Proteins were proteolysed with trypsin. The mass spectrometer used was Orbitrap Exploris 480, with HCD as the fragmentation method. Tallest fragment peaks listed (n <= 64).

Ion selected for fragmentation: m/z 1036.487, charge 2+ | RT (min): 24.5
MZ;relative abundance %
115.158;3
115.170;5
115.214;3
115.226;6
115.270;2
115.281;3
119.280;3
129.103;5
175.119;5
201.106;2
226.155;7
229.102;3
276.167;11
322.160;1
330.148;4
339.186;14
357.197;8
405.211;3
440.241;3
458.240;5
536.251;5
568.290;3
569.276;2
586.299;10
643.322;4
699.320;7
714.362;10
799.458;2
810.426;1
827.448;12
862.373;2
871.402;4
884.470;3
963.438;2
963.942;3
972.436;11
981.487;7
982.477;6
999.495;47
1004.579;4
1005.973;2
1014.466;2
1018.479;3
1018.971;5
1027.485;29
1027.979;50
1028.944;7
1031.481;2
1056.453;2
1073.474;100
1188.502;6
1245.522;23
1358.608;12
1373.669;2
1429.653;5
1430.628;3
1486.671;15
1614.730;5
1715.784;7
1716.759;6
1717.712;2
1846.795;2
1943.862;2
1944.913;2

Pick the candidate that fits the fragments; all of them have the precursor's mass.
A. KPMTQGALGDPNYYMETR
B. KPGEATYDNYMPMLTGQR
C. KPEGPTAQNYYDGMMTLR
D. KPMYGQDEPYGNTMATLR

The peptide is KPMTQGALGDPNYYMETR (A). b and y ions matched: 27 for A, 5 for B, 5 for C and 7 for D.

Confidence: near certain
Peak annotations: 175.119 -> y1 | 201.106 -> PM-28 internal | 226.155 -> b2 | 229.102 -> PM internal | 276.167 -> y2 | 330.148 -> PMT internal | 339.186 -> b3-18 | 357.197 -> b3 | 405.211 -> y3 | 440.241 -> b4-18 | 458.240 -> b4 | 536.251 -> y4 | 568.290 -> b5-18 | 569.276 -> b5-17 | 586.299 -> b5 | 643.322 -> b6 | 699.320 -> y5 | 714.362 -> b7 | 810.426 -> b8-17 | 827.448 -> b8 | 862.373 -> y6 | 884.470 -> b9 | 963.438 -> y17-18^2 | 963.942 -> y17-18^2+i | 972.436 -> y17^2 | 981.487 -> b10-18 | 982.477 -> b10-17 | 999.495 -> b10 | 1027.485 -> parent-18^2 | 1027.979 -> parent-17^2 | 1056.453 -> y8-17 | 1073.474 -> y8 | 1188.502 -> y9 | 1245.522 -> y10 | 1358.608 -> y11 | 1373.669 -> b13 | 1429.653 -> y12 | 1486.671 -> y13 | 1614.730 -> y14 | 1715.784 -> y15 | 1846.795 -> y16 | 1943.862 -> y17